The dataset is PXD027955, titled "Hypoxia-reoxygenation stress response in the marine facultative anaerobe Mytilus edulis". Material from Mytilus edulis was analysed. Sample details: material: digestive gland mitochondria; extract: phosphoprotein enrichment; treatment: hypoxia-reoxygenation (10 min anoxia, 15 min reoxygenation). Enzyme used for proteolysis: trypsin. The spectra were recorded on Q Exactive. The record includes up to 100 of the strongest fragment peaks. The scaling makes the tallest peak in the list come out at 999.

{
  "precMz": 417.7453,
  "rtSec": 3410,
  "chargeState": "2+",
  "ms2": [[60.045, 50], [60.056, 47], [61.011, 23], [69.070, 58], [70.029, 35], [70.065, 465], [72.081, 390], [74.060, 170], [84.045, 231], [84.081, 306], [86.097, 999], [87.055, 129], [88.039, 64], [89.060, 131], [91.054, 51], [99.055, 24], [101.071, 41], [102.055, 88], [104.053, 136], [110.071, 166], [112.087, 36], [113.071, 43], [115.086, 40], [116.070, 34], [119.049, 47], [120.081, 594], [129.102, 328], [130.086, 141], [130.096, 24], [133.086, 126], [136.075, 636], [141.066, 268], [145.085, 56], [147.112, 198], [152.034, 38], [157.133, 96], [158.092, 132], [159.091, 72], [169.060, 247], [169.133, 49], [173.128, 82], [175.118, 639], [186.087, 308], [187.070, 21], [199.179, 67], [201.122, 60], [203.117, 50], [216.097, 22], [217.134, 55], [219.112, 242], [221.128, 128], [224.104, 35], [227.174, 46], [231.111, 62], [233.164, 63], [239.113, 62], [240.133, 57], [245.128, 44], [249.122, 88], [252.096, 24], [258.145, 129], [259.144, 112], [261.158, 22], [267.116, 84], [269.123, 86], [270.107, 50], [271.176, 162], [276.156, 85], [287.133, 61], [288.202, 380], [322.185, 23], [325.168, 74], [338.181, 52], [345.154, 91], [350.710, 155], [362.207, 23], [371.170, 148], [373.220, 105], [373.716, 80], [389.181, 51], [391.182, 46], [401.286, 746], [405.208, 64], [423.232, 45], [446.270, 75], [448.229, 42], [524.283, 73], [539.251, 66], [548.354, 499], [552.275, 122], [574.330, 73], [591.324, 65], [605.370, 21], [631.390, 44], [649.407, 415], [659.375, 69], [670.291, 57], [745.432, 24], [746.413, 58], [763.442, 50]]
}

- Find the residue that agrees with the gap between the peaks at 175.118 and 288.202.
  The gap equals 113.084 and corresponds to leucine or isoleucine (L/I), which has a residue mass of 113.084.

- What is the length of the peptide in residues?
  It contains 7 residues.

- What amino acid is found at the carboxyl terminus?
  R, arginine.

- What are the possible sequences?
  {"ANTFIIR": "99%"}

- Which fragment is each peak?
  74.06: Imm-T
86.10: Imm-L/I
87.06: Imm-N
112.09: Imm-R-NH3
120.08: Imm-F
158.09: a2
169.06: b2-NH3
175.12: y1
186.09: b2
199.18: internal II-CO
216.10: internal NT
221.13: internal TF-CO
227.17: internal II
231.11: internal TF-H2O
233.16: internal FI-CO
249.12: internal TF
261.16: internal FI
269.12: b3-H2O
270.11: b3-NH3
271.18: y2-NH3
287.13: b3
288.20: y2
362.21: internal TFI
373.22: y6-H2O++
373.72: y6-NH3++
401.29: y3
548.35: y4
631.39: y5-H2O
649.41: y5
745.43: y6-H2O
746.41: y6-NH3
763.44: y6

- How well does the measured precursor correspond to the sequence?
  The expected m/z is 417.7452, making the error +0.1 ppm.